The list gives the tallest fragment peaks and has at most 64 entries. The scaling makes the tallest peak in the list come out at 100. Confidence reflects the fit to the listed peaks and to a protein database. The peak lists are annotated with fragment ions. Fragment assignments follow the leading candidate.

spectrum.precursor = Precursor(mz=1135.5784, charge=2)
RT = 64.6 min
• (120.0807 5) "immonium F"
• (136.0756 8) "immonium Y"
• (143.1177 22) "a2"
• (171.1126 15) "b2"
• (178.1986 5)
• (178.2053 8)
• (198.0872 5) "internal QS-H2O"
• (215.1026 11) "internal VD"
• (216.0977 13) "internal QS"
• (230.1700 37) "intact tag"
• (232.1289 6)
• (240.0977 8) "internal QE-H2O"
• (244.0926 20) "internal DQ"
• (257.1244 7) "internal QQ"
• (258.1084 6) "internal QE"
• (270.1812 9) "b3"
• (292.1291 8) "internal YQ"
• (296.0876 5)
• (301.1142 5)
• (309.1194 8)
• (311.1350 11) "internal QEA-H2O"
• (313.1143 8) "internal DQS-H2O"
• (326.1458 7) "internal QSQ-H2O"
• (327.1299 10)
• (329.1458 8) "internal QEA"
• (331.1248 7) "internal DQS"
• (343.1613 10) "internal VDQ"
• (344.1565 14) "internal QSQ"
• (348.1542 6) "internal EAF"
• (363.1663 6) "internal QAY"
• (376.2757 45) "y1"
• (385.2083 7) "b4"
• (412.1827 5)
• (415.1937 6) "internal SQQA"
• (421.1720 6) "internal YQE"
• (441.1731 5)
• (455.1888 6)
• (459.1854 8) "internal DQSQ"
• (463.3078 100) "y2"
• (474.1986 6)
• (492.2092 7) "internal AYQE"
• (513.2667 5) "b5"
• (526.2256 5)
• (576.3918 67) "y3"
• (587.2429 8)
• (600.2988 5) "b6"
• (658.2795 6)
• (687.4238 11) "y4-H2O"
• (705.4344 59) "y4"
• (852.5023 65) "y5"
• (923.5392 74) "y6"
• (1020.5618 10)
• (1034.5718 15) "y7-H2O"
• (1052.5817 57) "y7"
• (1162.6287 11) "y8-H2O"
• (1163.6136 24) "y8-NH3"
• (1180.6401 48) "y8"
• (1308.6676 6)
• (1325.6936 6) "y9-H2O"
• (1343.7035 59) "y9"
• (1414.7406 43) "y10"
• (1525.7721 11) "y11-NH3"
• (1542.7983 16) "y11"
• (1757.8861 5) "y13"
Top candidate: GIVDQSQQAYQEAFEISK(tmt) (very strong, 99%)
Modified residues: a TMT 6/10/11-plex tag on K18 | Chemical formula: C97[13C]4H157N24[15N]O34 | Monoisotopic mass: 2269.1429 Da | Share of listed intensity explained: 91% | Cleavages seen: 16 of 17 | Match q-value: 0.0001 | From protein: 14-3-3 protein zeta/delta (Ywhaz, P63101) | Neutral mass: 2269.142 Da | Order not fixed by the main ion series: G1-I2

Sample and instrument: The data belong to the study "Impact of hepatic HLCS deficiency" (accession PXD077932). The sample under study is from Mus musculus. The sample: run type: fraction series; material: liver; genotype: Hlcs floxed; time: 24 h fasted; tmt mix: eGFP-injected control and iCre-injected Hlcs liver knockout; fraction: 19. Digested with trypsin. Fragmentation was carried out by HCD, with Orbitrap Fusion Lumos as the instrument.